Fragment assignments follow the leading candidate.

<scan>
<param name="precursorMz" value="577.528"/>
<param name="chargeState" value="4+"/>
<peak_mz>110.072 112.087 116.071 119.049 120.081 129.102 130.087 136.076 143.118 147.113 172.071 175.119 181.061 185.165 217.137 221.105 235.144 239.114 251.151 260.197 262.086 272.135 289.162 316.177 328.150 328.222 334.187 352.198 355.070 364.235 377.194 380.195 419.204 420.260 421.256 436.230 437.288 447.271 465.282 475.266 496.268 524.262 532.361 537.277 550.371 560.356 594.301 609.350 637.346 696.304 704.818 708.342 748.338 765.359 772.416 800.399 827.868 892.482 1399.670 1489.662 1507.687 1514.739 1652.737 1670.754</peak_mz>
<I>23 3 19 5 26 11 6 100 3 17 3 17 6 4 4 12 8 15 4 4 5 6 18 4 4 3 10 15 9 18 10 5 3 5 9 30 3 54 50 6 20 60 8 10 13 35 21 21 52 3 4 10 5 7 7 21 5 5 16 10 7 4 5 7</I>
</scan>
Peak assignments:
175.119: y1 +R
289.162: y2 +N
436.230: y3 +F
537.277: y4 +T
594.301: y5 +G
708.342: y6 +N
765.359: y7 +G
704.818: y12^2
1507.687: y13 +V
1670.754: y14 +Y
377.194: b3 +RYG
524.262: b4 +F
637.346: b5 +I
1399.670: b11
272.135: y2-NH3
419.204: y3-NH3
748.338: y7-NH3
696.304: y12-NH3^2
1652.737: y14-H2O
496.268: a4
609.350: a5
172.071: GN internal
112.087: imm R-NH3
120.081: imm F
136.076: imm Y
Proposed peptides:
1. RYGFIYVDRDNE[+14.0157]GNGTFNR: uncertain, 45%
2. RYGFIYVDR[+14.0157]DNEGNGTFNR: outside chance, 15%
3. RYGFIYVDRD[+14.0157]NEGNGTFNR: outside chance, 10%
4. RYGFIYVD[+14.0157]RDNEGNGTFNR: outside chance, 10%
Protein match: Aryl-phospho-beta-D-glucosidase BglH (bglH, P40740); Residues: 431-449; Protein's organism: Bacillus subtilis; Measured neutral mass: 2306.083 Da

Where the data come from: Taxon: Bacillus subtilis subsp. subtilis str. 168. Conditions of this sample: strain: 168. The protease here was trypsin. Data acquired on Q Exactive.